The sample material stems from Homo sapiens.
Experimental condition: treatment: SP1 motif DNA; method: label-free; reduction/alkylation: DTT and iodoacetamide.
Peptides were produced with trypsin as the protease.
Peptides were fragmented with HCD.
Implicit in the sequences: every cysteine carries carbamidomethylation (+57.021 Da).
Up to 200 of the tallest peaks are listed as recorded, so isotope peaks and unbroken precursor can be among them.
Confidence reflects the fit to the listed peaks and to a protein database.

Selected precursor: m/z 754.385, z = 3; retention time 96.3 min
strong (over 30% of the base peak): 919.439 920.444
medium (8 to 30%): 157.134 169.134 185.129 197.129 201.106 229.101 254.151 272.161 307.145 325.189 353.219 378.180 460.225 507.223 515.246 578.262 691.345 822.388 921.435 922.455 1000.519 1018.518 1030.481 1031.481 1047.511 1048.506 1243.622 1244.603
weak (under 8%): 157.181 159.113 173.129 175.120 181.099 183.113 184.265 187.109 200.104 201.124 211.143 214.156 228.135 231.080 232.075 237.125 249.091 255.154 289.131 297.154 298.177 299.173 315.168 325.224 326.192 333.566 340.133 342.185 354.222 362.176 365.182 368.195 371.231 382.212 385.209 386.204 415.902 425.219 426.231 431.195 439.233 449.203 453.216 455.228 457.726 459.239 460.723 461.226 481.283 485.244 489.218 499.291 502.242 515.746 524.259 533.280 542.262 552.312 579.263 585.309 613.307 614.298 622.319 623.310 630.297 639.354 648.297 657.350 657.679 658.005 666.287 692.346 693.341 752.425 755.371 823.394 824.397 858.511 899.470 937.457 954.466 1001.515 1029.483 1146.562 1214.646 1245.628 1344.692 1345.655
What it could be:
#1 ALSVQASLM(+15.99)TPVQPMLAEACK	very strong
Mods: oxidation on M9
Formula: C96H165N25O31S3
Calculated monoisotopic mass: 2260.1265 Da
Explained intensity: 82%
Bonds covered: 16 of 20
From protein: DNA ligase 3 (LIG3, P49916)
Organism: Homo sapiens
Measured neutral mass: 2260.133 Da
Residues whose order the peaks leave open: A1-L2, A6-S7, L8-M9, C20-K21
Marked peaks: 157.134 -> a2 | 159.113 -> int(SV-28) | 169.134 -> int(PV-28) | 173.129 -> int(LS-28) | 183.113 -> int(LS-18) | 185.129 -> b2 | 187.109 -> int(SV) | 197.129 -> int(PV) | 200.104 -> int(QA) | 201.106 -> int(PM-28) | 201.124 -> int(LS) | 228.135 -> int(VQ) | 229.101 -> int(PM) | 231.080 -> int(M(+15.99)T-18) | 232.075 -> int(AC) | 249.091 -> int(M(+15.99)T) | 254.151 -> b3-18 | 255.154 -> b3-18 iso1 | 272.161 -> b3 | 297.154 -> int(SVQ-18) | 298.177 -> int(TPV) | 299.173 -> int(VQA) | 307.145 -> y2 | 315.168 -> int(SVQ) | 325.189 -> int(PVQ) | 326.192 -> int(PVQ) iso1 | 342.185 -> int(PML) | 353.219 -> b4-18 | 354.222 -> b4-18 iso1 | 362.176 -> int(LM(+15.99)T) | 371.231 -> b4 | 378.180 -> y3 | 385.209 -> int(LAEA) | 386.204 -> int(SVQA) | 460.225 -> y8(2+) | 460.723 -> y8(2+) iso1 | 461.226 -> y8(2+) iso2 | 481.283 -> b5-18 | 489.218 -> y4-18 | 499.291 -> b5 | 507.223 -> y4 | 515.246 -> y9-18(2+) | 515.746 -> y9-18(2+) iso1 | 524.259 -> y9(2+) | 542.262 -> int(PMLAE) | 552.312 -> b6-18 | 578.262 -> y5 | 579.263 -> y5 iso1 | 613.307 -> y11-18(2+) | 622.319 -> y11(2+) | 639.354 -> b7-18 | 657.350 -> b7 | 691.345 -> y6 | 692.346 -> y6 iso1 | 752.425 -> b8-18 | 822.388 -> y7 | 823.394 -> y7 iso1 | 824.397 -> y7 iso2 | 899.470 -> b9-18 | 919.439 -> y8 | 920.444 -> y8 iso1 | 937.457 -> y17-17(2+) | 1000.519 -> b10-18 | 1001.515 -> b10-18 iso1 | 1018.518 -> b10 | 1029.483 -> y9-18 | 1030.481 -> y9-17 | 1031.481 -> y9-17 iso1 | 1047.511 -> y9 | 1048.506 -> y9 iso1 | 1146.562 -> y10 | 1214.646 -> b12 | 1243.622 -> y11 | 1344.692 -> y12